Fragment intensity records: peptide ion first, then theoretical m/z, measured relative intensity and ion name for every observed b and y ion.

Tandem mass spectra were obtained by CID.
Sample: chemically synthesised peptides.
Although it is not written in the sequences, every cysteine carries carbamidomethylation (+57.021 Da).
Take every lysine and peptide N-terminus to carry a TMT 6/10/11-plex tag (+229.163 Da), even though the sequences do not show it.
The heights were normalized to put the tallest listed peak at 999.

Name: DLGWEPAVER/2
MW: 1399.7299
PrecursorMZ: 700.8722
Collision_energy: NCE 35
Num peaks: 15
304.162 10 y2
345.197 350 b1
403.230 20 y3
458.281 150 b2
474.267 10 y4
515.303 230 b3
571.320 999 y5
830.425 979 b5
886.442 100 y7
927.477 20 b6
943.463 300 y8
998.514 130 b7
1056.547 300 y9
1097.583 100 b8
1226.625 170 b9

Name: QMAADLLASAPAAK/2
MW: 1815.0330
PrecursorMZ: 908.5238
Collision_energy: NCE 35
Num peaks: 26
358.229 140 b1
376.276 180 y1
447.313 140 y2
489.269 110 b2
518.350 30 y3
560.306 160 b3
615.403 999 y4
631.344 130 b4
686.440 280 y5
729.913 10 y13²⁺
746.370 649 b5
773.472 400 y6
844.509 400 y7
859.455 350 b6
957.593 200 y8
972.539 300 b7
1043.576 280 b8
1070.677 300 y9
1130.608 110 b9
1185.704 330 y10
1201.645 90 b10
1256.741 60 y11
1327.778 60 y12
1369.735 10 b12
1440.772 20 b13
1458.819 30 y13

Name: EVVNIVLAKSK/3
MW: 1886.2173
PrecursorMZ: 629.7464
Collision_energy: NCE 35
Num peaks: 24
359.213 433 b1
376.276 300 y1
410.786 233 y3²⁺
446.305 500 y4²⁺
458.281 433 b2
463.308 666 y2
502.847 666 y5²⁺
552.381 599 y6²⁺
557.350 333 b3
608.923 466 y7²⁺
665.945 599 y8²⁺
671.393 733 b4
712.966 999 b9²⁺
715.479 500 y9²⁺
756.482 233 b10²⁺
765.013 500 y10²⁺
784.477 566 b5
820.566 366 y3
883.545 400 b6
891.603 433 y4
996.629 166 b7
1004.687 400 y5
1067.666 100 b8
1103.755 166 y6

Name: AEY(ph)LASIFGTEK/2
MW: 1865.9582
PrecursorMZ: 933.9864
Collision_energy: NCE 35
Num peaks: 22
301.207 90 b1
376.276 290 y1
430.250 200 b2
505.318 120 y2
505.790 10 y7²⁺
606.366 100 y3
663.387 440 y4
673.280 190 b3
786.364 280 b4
810.456 999 y5
857.401 529 b5
923.540 120 y6
944.433 50 b6
1010.572 420 y7
1057.517 100 b7
1081.609 300 y8
1194.693 160 y9
1204.585 320 b8
1261.607 70 b9
1437.723 120 y10
1491.697 130 b11
1566.765 20 y11

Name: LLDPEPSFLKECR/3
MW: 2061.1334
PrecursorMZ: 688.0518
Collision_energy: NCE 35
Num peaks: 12
335.150 40 y2
343.254 20 b1
456.338 20 b2
571.365 490 b3
633.347 370 y8²⁺
746.395 999 y10²⁺
797.461 90 b5
799.982 10 b10²⁺
860.451 20 y12²⁺
864.503 40 b11²⁺
944.518 10 b12²⁺
1265.687 10 y8

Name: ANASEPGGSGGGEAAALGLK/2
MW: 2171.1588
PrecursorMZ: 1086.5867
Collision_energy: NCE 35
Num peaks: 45
376.276 146 y1
415.250 112 b2
486.287 123 b3
489.360 67 y2
546.381 236 y3
573.319 191 b4
586.845 11 y11²⁺
630.361 11 y12²⁺
658.872 22 y13²⁺
659.465 180 y4
687.383 11 y14²⁺
702.362 775 b5
730.502 180 y5
735.909 67 y15²⁺
799.415 45 b6
800.431 34 y16²⁺
801.540 146 y6
856.436 67 b7
872.577 225 y7
879.465 11 y18²⁺
913.458 79 b8
936.487 34 y19²⁺
1000.490 123 b9
1001.619 101 y8
1057.511 79 b10
1058.641 135 y9
1114.533 34 b11
1115.662 79 y10
1171.554 34 b12
1172.684 135 y11
1259.716 79 y12
1300.597 135 b13
1316.737 101 y13
1371.634 79 b14
1373.759 67 y14
1442.671 90 b15
1470.811 999 y15
1513.708 123 b16
1599.854 56 y16
1626.792 135 b17
1683.814 45 b18
1686.886 79 y17
1757.923 22 y18
1796.898 101 b19
1871.966 34 y19

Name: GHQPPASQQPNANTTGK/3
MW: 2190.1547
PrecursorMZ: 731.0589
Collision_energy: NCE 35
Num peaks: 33
276.658 10 b3²⁺
287.192 20 b1
325.185 30 b4²⁺
376.276 30 y1
409.230 40 b6²⁺
424.251 110 b2
433.297 190 y2
452.746 30 b7²⁺
516.775 539 b8²⁺
534.345 270 y3
552.309 509 b3
580.804 999 b9²⁺
629.331 30 b10²⁺
635.393 260 y4
644.346 30 y10²⁺
686.352 220 b11²⁺
687.862 70 y11²⁺
723.381 80 y12²⁺
749.435 250 y5
771.907 20 y13²⁺
778.892 230 b13²⁺
817.452 50 b6
820.473 709 y6
829.416 100 b14²⁺
879.940 60 b15²⁺
884.463 40 y15²⁺
904.484 40 b7
908.450 20 b16²⁺
934.516 70 y7
1031.568 549 y8
1032.542 370 b8
1159.627 20 y9
1160.601 370 b9

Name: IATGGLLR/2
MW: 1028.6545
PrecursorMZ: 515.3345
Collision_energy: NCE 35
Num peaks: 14
175.119 300 y1
229.658 40 y4²⁺
288.203 30 y2
343.254 390 b1
344.211 30 y7²⁺
401.287 10 y3
414.291 230 b2
458.309 30 y4
572.361 60 b4
616.378 250 y6
629.382 410 b5
687.415 879 y7
742.466 999 b6
855.550 529 b7

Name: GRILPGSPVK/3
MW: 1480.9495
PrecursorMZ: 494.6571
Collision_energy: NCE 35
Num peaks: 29
222.150 150 b2²⁺
278.692 160 b3²⁺
287.192 689 b1
330.218 70 y4²⁺
335.234 170 b4²⁺
358.729 10 y5²⁺
376.276 669 y1
383.760 60 b5²⁺
407.255 190 y6²⁺
412.271 230 b6²⁺
443.293 40 b2
455.787 689 b7²⁺
463.797 120 y7²⁺
475.344 679 y2
504.314 140 b8²⁺
520.339 20 y8²⁺
553.848 190 b9²⁺
556.377 50 b3
572.397 999 y3
598.390 30 y9²⁺
659.429 140 y4
669.461 150 b4
716.450 140 y5
813.503 170 y6
823.535 60 b6
910.567 150 b7
926.587 20 y7
1039.671 10 y8
1106.688 40 b9

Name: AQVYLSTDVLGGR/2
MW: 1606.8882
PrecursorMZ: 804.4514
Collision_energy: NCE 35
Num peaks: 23
289.162 20 y3
301.207 170 b1
402.246 60 y4
429.266 320 b2
459.256 10 y9²⁺
501.314 999 y5
528.334 350 b3
590.322 40 y11²⁺
616.341 70 y6
654.351 10 y12²⁺
691.398 539 b4
717.389 160 y7
891.514 110 b6
917.505 220 y9
992.561 30 b7
1080.568 519 y10
1107.588 779 b8
1179.637 220 y11
1206.657 110 b9
1307.695 160 y12
1319.741 100 b10
1376.762 30 b11
1433.784 40 b12